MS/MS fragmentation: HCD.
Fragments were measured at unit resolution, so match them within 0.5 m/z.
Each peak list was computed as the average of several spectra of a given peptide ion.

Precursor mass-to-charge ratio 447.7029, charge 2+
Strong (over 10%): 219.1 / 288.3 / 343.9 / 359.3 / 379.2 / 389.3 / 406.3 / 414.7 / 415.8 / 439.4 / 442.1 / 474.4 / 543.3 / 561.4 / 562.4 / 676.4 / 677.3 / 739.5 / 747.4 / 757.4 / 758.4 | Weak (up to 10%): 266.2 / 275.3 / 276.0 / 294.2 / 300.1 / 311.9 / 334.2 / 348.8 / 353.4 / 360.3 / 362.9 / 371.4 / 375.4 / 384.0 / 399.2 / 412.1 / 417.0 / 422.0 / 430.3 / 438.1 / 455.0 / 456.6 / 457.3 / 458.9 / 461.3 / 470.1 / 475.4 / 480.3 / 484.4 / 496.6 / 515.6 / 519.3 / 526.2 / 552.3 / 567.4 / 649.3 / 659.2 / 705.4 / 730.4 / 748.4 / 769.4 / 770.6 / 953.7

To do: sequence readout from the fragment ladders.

Precursor m/z 447.7029, charge 2+, neutral mass 893.391 Da.

y fragments, read from the C-terminus, starting with one water and one proton (19.018):
y2 288.3: +269.3 = a gap, perhaps L/I + R
y3 359.3: +71.0 = A
y4 474.4: +115.1 = D
y5 561.4: +87.0 = S
y6 676.4: +115.0 = D
y7 747.4: +71.0 = A
Last y ion to MH+: 147.0 = perhaps F, or M(+15.99)

b series (read from the N-terminus; start 1.007, a proton):
b2 219.1: +218.1 = a gap, perhaps A + F, or A + M(+15.99), or C + D, or M + S
b3 334.2: +115.1 = D

Together the steps give <147.0>ADSDA<269.3>, with each open stretch written as its mass.

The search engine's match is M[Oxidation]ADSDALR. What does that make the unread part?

M[Oxidation] weighs 147.035, for the gap of 147.0.
LR weighs 269.185, for the gap of 269.3.
Calculated mass 893.391 Da; observed 893.391 Da.

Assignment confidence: confident
Fragment annotation:
- y2, 288.3
- y3, 359.3
- y4, 474.4
- y5, 561.4
- y6, 676.4
- y7, 747.4
- b2, 219.1
- b3, 334.2
- y4-NH3, 457.3
- y5-H2O, 543.3
- y7-NH3, 730.4
- y3 iso1, 360.3
- y4 iso1, 475.4
- y5 iso1, 562.4
- y6 iso1, 677.3
- y7 iso1, 748.4